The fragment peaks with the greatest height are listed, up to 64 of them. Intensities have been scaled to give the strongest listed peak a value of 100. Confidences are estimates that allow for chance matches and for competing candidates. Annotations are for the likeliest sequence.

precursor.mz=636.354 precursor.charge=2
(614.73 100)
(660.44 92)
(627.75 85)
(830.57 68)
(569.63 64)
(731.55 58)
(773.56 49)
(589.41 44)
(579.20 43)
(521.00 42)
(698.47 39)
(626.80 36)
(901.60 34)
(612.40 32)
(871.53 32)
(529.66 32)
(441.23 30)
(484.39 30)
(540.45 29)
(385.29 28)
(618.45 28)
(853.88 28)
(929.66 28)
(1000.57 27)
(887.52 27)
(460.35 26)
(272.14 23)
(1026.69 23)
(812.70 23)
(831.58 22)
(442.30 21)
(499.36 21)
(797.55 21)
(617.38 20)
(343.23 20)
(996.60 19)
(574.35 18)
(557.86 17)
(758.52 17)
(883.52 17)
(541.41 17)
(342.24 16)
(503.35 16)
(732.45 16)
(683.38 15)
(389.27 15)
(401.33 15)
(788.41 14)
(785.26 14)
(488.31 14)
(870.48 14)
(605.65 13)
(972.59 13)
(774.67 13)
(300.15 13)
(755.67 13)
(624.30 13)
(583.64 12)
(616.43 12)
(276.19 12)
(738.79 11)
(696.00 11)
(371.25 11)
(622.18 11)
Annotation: 272.14 [a3]; 276.19 [y2]; 300.15 [b3]; 343.23 [a4]; 371.25 [b4]; 389.27 [y3]; 460.35 [y4]; 499.36 [b5]; 589.41 [y5]; 612.40 [b6]; 627.75 [precursor-H2O^2+]; 660.44 [y6]; 683.38 [b7]; 773.56 [y7]; 774.67 [y7 13C]; 883.52 [b9]; 901.60 [y8]; 972.59 [y9]; 996.60 [b10]
Possible sequences:
* LDAAQLAEALTR, 99%
PTMs: none; Monoisotopic mass: 1270.6881 Da; Share of listed intensity explained: 32%; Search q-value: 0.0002; Source protein: Oligoendopeptidase F (BAE27_08050, A0A1E7YTD7); Organism: Acidithiobacillus caldus; Observed mass: 1270.693 Da; Order not shown by the fragments: L1-A3, T11-R12

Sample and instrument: Source species: Acidithiobacillus caldus. Conditions of this sample: strain: DSM 8584; genome: GCF_000175575.2; setting: axenic continuous culture, 38 °C; medium: Mackintosh basal salt medium with 5 mM potassium tetrathionate, pH 2.0. Protein digestion was performed with trypsin. Acquired on LTQ Orbitrap Elite with CID. The fragment scans are low resolution (about ±0.5 m/z).